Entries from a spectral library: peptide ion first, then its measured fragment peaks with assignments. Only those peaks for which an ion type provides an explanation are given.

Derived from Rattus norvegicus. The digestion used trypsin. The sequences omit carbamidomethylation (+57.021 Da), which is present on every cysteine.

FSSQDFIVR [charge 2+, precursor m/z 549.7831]
101.071	12	immonium Q
112.087	3	immonium R-17
120.081	100	immonium F
158.092	5	y1-17
175.119	23	y1
185.165	7	IV-28 internal
207.113	14	a2
213.160	4	IV internal
216.098	3	SQ internal
217.097	5	b2-18
235.108	5	b2
257.161	3	y2-17
274.187	5	y2
331.124	3	SQD internal
387.271	3	y3
534.340	13	y4
649.367	10	y5
760.397	3	y6-17
777.424	4	y6
864.457	10	y7
951.489	10	y8
Posterior probability: 0.99

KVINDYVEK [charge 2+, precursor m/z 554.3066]
101.108	7	a1
102.055	6	immonium E
129.102	100	y1-18
130.086	15	y1-17
136.076	17	immonium Y
147.113	20	y1
211.144	4	b2-17
258.145	18	y2-18
276.156	11	y2
343.162	13	IND internal
375.223	7	y3
393.140	13	NDY internal
442.229	6	VIND internal
492.209	7	NDYV internal
538.286	7	y4
767.354	6	y6
880.439	13	y7
979.505	7	y8
Posterior probability: 0.99